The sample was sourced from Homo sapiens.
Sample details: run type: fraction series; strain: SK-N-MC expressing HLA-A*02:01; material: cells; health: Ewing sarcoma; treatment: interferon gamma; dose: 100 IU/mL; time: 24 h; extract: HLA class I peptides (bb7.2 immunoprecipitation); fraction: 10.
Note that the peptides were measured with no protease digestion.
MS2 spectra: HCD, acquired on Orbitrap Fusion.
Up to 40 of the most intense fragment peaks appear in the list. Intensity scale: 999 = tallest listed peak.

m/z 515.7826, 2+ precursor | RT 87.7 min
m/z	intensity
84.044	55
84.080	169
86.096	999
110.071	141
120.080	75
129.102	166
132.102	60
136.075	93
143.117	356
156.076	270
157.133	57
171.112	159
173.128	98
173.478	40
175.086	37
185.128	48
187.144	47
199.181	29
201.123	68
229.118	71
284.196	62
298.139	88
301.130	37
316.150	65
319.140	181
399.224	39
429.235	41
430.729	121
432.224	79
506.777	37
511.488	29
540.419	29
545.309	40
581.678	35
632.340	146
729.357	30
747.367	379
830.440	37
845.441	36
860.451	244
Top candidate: GLIDSLIYH, 0.99
Modifications: none | Theoretical neutral mass: 1029.5495 Da | Matched intensity: 80% | Organism: Homo sapiens | Stretches of unproven order: G1-L2
Explained peaks: 86.096 (imm. L/I), 110.071 (imm. H), 136.075 (imm. Y), 143.117 (a2), 156.076 (y1), 171.112 (b2), 173.128 (internal-SL-CO), 201.123 (internal-SL), 229.118 (internal-ID), 284.196 (b3), 298.139 (internal-IDS-H2O), 301.130 (y2-H2O), 316.150 (internal-IDS), 319.140 (y2), 399.224 (b4), 429.235 (internal-LIDS), 430.729 (y7 2+), 432.224 (y3), 506.777 (precursor-H2O 2+), 545.309 (y4), 632.340 (y5), 729.357 (y6-H2O), 747.367 (y6), 860.451 (y7)